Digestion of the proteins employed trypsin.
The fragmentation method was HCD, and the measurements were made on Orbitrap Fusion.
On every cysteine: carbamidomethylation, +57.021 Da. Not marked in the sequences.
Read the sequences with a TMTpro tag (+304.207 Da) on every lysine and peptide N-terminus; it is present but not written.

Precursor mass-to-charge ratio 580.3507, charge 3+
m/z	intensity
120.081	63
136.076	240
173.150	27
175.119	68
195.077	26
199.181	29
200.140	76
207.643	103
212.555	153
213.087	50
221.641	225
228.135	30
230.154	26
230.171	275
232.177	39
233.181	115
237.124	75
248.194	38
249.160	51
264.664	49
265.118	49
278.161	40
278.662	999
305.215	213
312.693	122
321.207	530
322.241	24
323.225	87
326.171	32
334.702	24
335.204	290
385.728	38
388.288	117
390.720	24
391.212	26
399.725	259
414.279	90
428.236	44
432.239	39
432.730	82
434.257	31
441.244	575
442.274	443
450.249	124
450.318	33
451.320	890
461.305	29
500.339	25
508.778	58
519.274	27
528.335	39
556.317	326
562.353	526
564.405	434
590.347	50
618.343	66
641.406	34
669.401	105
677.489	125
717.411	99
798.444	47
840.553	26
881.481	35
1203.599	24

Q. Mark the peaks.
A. y1 = 451.32 | y2 = 564.41 | y3 = 677.49 | y4 = 840.55 | b1 = 442.27 | b1++ = 221.64 | b2 = 556.32 | b2++ = 278.66 | b3 = 669.40 | b3++ = 335.20 | b4 = 798.44 | b4++ = 399.73 | b5++ = 450.25 | b4-H2O++ = 390.72 | b4-NH3++ = 391.21 | b5-H2O = 881.48 | b5-H2O++ = 441.24 | a1 = 414.28 | a3 = 641.41 | internal-NI-CO = 200.14 | internal-NI = 228.14 | internal-TY-CO = 237.12 | internal-TY = 265.12 | Y immonium = 136.08 | cleaved tag = 305.22

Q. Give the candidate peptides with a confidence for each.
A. HNIETYLIK - 99%

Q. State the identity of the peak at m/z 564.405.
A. m/z 564.405 is assigned as y2, that is, the last 2 residues (IK), charge 1+.